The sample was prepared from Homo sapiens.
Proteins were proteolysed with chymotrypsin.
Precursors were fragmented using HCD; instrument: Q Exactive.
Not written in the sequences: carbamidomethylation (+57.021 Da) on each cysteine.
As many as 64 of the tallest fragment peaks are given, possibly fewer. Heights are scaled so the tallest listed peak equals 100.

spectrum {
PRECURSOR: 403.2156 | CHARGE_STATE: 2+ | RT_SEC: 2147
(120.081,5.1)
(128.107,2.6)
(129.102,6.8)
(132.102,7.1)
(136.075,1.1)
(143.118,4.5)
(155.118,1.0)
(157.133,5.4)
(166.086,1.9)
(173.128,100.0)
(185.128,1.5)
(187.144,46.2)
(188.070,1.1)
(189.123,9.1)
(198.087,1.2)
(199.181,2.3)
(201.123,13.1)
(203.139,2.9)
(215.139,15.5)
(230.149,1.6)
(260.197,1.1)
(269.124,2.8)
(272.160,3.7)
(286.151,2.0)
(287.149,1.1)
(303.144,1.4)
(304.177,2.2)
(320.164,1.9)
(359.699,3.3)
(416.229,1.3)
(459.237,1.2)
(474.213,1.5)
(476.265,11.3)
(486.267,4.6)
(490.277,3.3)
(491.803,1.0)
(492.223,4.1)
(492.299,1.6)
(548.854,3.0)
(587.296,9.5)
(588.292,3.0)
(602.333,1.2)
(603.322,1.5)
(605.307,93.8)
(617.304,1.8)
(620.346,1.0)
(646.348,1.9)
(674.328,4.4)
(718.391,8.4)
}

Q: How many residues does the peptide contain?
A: The peptide is 7 residues long.

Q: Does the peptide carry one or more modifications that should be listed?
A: No, there is none to report.

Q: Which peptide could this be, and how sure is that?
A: SLERMGL (high, 99%)

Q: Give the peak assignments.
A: [(132.102, "y1"), (173.128, "a2"), (189.123, "y2"), (201.123, "b2"), (286.151, "int. ER"), (320.164, "y3"), (359.699, "y6^2+"), (459.237, "y4-NH3"), (474.213, "int. ERMG"), (476.265, "y4"), (486.267, "b4"), (587.296, "y5-H2O"), (605.307, "y5"), (617.304, "b5"), (674.328, "b6"), (718.391, "y6")]

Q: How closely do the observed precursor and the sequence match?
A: Using the theoretical m/z of 403.2155, one obtains an error of +0.3 ppm.

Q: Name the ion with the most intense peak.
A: The signal at m/z 173.128 corresponds to a2, namely the first 2 residues (SL), charge 1+, minus CO.

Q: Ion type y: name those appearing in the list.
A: y1, y2, y3, y4, y5 and y6.

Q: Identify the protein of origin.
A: Heterogeneous nuclear ribonucleoprotein M (HNRNPM, P52272), residues 575 to 581.